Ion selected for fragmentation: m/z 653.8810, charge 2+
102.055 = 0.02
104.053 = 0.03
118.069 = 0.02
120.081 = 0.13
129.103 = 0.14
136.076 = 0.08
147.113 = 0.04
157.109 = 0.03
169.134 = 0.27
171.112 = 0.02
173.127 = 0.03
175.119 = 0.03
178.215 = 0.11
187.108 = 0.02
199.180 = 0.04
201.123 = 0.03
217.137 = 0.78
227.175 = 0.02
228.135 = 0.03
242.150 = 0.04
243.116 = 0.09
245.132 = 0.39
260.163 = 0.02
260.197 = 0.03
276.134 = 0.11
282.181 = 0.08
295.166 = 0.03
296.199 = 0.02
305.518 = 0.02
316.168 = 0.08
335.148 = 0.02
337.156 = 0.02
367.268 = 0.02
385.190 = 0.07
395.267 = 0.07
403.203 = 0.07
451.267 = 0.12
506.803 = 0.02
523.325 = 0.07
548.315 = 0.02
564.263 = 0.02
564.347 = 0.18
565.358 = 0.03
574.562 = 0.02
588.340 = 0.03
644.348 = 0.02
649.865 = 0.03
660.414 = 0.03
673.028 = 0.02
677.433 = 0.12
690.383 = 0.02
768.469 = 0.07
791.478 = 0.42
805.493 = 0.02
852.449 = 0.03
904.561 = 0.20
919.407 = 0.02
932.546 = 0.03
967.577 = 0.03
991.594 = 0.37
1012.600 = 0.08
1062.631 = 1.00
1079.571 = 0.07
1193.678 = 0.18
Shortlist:
* IMASLNLLRYL, very high, 99%
Modified residues: none | Molecular formula: C60H103N15O15S | Monoisotopic mass: 1305.7479 Da | Share of listed intensity explained: 70% | Backbone bonds with an ion: 10 of 10 | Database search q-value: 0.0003 | Peptide ends: one end was not made by the enzyme
Peak identities: {"104.05": "imm. M", "136.08": "imm. Y", "173.13": "internal SL-CO", "199.18": "internal LL-CO", "201.12": "internal SL", "217.14": "a2", "227.18": "internal LL", "228.14": "internal LN", "245.13": "b2", "295.17": "y2", "316.17": "b3", "385.19": "b4-H2O", "403.20": "b4", "451.27": "y3", "506.80": "b9(2+)", "564.35": "y4", "565.36": "y4 13C", "588.34": "b10(2+)", "660.41": "y5-NH3", "677.43": "y5", "791.48": "y6", "904.56": "y7", "991.59": "y8", "1012.60": "b9", "1062.63": "y9", "1193.68": "y10"}

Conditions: Recorded for this sample: run type: standard; material: synthetic tryptic peptide pool. Run on Orbitrap Fusion ETD, fragmented with HCD. No biological sample was used; the peptides were synthesised.